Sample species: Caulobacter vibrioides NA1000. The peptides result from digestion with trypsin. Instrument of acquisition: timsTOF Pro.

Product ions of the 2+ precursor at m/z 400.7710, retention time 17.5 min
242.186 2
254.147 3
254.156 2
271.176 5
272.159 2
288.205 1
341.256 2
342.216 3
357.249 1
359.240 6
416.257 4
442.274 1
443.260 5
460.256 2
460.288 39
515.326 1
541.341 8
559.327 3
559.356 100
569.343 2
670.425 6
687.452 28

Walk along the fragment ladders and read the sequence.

Precursor m/z 400.7710 at 2+ works out to 799.527 Da neutral mass.

y ladder, read from the C-terminal end, beginning with water plus a proton (19.018):
y2 288.205: +269.187 = a gap that may be L/I + R (this step gives no order)
y3 359.240: +71.035 = A
y4 460.288: +101.048 = T
y5 559.356: +99.068 = V
y6 687.452: +128.096 = K
Intact peptide (MH+) less the final y ion: 113.08 = L/I

b ions: N-terminus first, starting mass one proton (1.007):
b2 242.186: +241.179 = a gap that may be K + L/I (this step gives no order)
b3 341.256: +99.070 = V

From these steps alone: LKVTA<269.187>. L stands for leucine or isoleucine, which have the same mass.

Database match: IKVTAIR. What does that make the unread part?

269.187 = IR (calculated 269.185)
Calculated mass 799.528 Da; observed 799.527 Da.

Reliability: 99%
Explained peaks:
- b2+, 242.186
- y2-NH3+, 271.176
- VTA internal, 272.159
- y2+, 288.205
- b3+, 341.256
- y3-NH3+, 342.216
- y3+, 359.240
- y4-H2O+, 442.274
- y4-NH3+, 443.260
- y4+, 460.288
- y5-H2O+, 541.341
- y5+, 559.356
- y6-NH3+, 670.425
- y6+, 687.452